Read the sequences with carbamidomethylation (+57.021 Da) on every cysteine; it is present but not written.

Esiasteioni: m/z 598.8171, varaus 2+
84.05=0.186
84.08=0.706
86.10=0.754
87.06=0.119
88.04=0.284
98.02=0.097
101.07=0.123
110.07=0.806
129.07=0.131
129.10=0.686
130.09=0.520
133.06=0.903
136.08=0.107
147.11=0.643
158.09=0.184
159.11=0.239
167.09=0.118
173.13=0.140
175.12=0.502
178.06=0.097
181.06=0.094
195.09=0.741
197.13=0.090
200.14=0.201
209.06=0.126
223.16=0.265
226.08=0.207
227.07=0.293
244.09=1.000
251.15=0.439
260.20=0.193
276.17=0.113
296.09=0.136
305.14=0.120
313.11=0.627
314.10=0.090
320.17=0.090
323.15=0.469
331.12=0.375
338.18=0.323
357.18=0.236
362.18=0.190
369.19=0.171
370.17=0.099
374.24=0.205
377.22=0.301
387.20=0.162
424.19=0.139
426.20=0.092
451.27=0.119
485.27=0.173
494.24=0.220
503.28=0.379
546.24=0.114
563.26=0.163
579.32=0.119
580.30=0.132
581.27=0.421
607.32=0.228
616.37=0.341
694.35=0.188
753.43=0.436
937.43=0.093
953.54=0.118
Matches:
#1 DQSIHIENLK - 0.99
Calculated monoisotopic mass: 1195.6197 Da
Precursor error: -0.0 ppm
Share of listed intensity explained: 66%
Bonds covered: 8 of 9
Neutral mass: 1195.620 Da
Fragment matches: 84.05 imm(E-H2O), 84.08 imm(K-NH3), 86.10 imm(L/I), 87.06 imm(N), 88.04 a1, 101.07 imm(Q), 110.07 imm(H), 129.10 y1-H2O, 130.09 y1-NH3, 147.11 y1, 223.16 internal-IH-CO, 226.08 b2-H2O, 227.07 b2-NH3, 244.09 b2, 251.15 internal-IH, 260.20 y2, 313.11 b3-H2O, 314.10 b3-NH3, 320.17 internal-SIH-H2O, 331.12 b3, 338.18 internal-SIH, 357.18 internal-IEN, 374.24 y3, 377.22 y6^2, 426.20 b4-H2O, 451.27 internal-SIHI, 485.27 y4-H2O, 494.24 internal-HIEN, 503.28 y4, 581.27 b5, 616.37 y5, 694.35 b6, 753.43 y6, 937.43 b8, 953.54 y8

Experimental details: Origin (species): Staphylococcus aureus. The sample: strain: SA191REV (sequence type 239); material: cells; medium: LB. Enzyme used for proteolysis: trypsin. Tandem mass spectra were obtained on Q Exactive HF.